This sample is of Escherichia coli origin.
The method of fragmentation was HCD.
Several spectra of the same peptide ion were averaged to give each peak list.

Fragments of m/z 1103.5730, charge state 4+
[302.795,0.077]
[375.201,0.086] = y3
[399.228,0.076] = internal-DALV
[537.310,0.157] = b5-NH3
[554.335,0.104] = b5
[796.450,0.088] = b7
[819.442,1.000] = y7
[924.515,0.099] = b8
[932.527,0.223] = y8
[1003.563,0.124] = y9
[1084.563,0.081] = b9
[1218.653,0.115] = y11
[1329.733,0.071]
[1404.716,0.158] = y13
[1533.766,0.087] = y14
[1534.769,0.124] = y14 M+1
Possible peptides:
1. QLVNVIEQC[+57.0215]VALTSSPVISDALVEQALEGENTALPTFVEAR, 90%
PTMs: carbamidomethylation on C9; Formula: C192H316N50O66S; Bond coverage: 11 of 40; Order not shown by the fragments: Q1-V5, I6-E7, V10-L27, G29-E30, N31-T32, P35-V38, E39-R41